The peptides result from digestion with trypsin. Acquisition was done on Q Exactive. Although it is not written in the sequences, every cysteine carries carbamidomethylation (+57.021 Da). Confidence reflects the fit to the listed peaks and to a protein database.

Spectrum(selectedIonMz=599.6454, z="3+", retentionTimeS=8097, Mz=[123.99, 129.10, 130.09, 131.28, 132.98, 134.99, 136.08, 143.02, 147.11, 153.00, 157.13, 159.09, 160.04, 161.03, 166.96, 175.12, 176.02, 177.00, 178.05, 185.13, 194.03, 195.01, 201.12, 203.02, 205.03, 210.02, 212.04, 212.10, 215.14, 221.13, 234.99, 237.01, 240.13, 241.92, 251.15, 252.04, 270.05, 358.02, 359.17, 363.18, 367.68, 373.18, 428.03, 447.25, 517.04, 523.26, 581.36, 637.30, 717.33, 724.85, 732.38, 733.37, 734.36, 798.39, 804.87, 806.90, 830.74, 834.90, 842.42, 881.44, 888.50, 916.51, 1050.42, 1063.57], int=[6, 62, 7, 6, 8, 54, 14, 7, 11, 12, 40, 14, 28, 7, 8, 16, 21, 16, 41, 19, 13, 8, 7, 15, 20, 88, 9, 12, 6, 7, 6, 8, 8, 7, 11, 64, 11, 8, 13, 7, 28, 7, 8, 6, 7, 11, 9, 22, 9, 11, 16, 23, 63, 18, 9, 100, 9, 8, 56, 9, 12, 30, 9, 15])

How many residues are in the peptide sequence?
The peptide is 14 residues long.

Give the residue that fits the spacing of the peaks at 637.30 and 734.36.
Spacing 97.06 -> proline (P), residue mass 97.05.

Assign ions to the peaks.
175.12 = y1, 523.26 = y4, 637.30 = y5, 734.36 = y6, 367.68 = y6++, 733.37 = y11++, 806.90 = y12++, 842.42 = y13++, 185.13 = b2, 916.51 = b7, 1063.57 = b8, 359.17 = y3-NH3, 717.33 = y6-NH3, 724.85 = y11-NH3++, 798.39 = y12-NH3++, 157.13 = a2, 212.10 = int. PN, 159.09 = imm W

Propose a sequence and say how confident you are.
LAFLRWEFPNFNSR (fairly confident, 90%); IAFLRWEFPNFNSR (doubtful, 10%)
These differ only by I and L, which have the same mass.

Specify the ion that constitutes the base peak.
m/z 806.90: y12++, the last 12 residues (FLRWEFPNFNSR), charge 2+.

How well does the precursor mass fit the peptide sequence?
Referenced to the computed m/z of 599.6459, the error is -0.8 ppm.

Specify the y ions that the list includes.
y1, y4, y5, y6, y11, y12 and y13.